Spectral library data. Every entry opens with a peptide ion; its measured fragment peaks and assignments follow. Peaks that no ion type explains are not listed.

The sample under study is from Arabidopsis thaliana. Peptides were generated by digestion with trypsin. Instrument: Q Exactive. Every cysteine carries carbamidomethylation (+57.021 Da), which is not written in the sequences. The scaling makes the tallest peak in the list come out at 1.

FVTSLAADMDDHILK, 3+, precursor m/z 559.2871
- 120.082 [1.00] imm F
- 219.151 [0.50] a2
- 1057.505 [0.18] y9
- 173.130 [0.14] int. VT-CO
- 284.161 [0.12] int. TSL-H2O
- 247.147 [0.12] b2
- 1128.537 [0.11] y10
- 201.125 [0.11] int. VT
- 986.460 [0.10] y8
- 147.113 [0.09] y1
- 129.103 [0.08] y1-H2O
- 510.339 [0.08] y4
- 189.087 [0.08] int. TS
- 871.421 [0.08] y7
- 740.393 [0.07] y6
- 302.173 [0.04] int. TSL
- 130.087 [0.03] y1-NH3
- 185.130 [0.03] int. LA
- 171.078 [0.03] int. TS-H2O
- 161.094 [0.03] int. TS-CO
- 260.198 [0.03] y2
- 564.769 [0.03] y10(2+)
- 625.373 [0.02] y5
- 157.134 [0.02] int. LA-CO
- 258.110 [0.02] int. AAD
How sure: 0.99

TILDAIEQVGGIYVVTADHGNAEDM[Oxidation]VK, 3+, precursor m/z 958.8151
- 187.145 [1.00] a2
- 215.140 [0.66] b2
- 300.157 [0.37] int. LDA
- 496.280 [0.36] b5-H2O
- 1303.567 [0.27] y12
- 946.457 [0.25] y18(2+)
- 1402.636 [0.24] y13
- 514.286 [0.24] b5
- 229.119 [0.20] int. LD
- 1016.451 [0.20] y9
- 1239.564 [0.17] y12-CH4SO
- 1338.641 [0.17] y13-CH4SO
- 914.448 [0.15] y18-CH4SO(2+)
- 228.135 [0.15] int. QV
- 443.252 [0.14] b4
- 1664.762 [0.13] y15
- 1131.487 [0.13] y10
- 136.077 [0.13] imm Y
- 258.110 [0.13] int. EQ
- 952.453 [0.12] y9-CH4SO
- 995.993 [0.12] y19(2+)
- 1437.717 [0.11] parent(2+)
- 815.396 [0.11] y8-CH4SO
- 391.200 [0.11] int. GGIY
- 129.103 [0.11] y1-H2O
- 243.135 [0.11] int. IE
- 1124.546 [0.11] y21(2+)
- 147.114 [0.11] y1
- 413.242 [0.11] int. ILDA
- 880.416 [0.10] y16-H2O(2+)
- 393.219 [0.10] y3
- 832.888 [0.10] y15(2+)
- 1202.508 [0.10] y11
- 240.099 [0.10] int. EQ-H2O
- 371.194 [0.09] int. IEQ
- 425.244 [0.09] b4-H2O
- 1501.700 [0.09] y14
- 1138.524 [0.09] y11-CH4SO
How sure: 0.99